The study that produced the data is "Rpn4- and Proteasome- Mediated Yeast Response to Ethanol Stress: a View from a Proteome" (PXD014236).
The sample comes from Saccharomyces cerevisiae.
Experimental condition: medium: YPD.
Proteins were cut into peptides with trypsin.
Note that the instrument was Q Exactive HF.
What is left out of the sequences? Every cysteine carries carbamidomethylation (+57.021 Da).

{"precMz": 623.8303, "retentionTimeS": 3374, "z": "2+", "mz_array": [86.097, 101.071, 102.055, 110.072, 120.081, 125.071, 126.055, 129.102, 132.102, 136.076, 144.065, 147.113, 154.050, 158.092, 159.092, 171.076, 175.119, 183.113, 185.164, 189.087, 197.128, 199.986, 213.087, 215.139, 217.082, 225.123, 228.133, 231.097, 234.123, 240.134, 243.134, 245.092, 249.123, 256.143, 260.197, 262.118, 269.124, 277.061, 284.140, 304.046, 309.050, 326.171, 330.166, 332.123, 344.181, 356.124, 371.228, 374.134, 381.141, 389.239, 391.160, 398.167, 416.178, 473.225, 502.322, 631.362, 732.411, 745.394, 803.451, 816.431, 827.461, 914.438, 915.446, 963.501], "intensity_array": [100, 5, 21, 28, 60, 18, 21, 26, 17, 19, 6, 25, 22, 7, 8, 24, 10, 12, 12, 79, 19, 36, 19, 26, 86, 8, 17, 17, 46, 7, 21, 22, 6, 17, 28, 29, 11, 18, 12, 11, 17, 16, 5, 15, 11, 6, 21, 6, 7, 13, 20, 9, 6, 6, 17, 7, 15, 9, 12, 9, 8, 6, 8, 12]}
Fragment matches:
86.097 → immonium L/I
102.055 → immonium E
129.102 → y1-18
147.113 → y1
189.087 → a2
217.082 → b2
260.197 → y2
326.171 → internal TEI-18
330.166 → b3
344.181 → internal TEI
371.228 → y3-18
389.239 → y3
416.178 → internal NATE
473.225 → internal TEIE
502.322 → y4
631.362 → y5
732.411 → y6
803.451 → y7
Candidate peptides:
1) SELNATEIELK (confidence 99%)
Mods: none
Monoisotopic mass: 1245.6452 Da
Error: +0.6 ppm
Explained intensity: 40%
Bonds covered: 9 of 10
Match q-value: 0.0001
Protein: Eisosome protein 1 (EIS1, Q05050)
Measured neutral mass: 1245.646 Da
Order taken from the database: S1-E2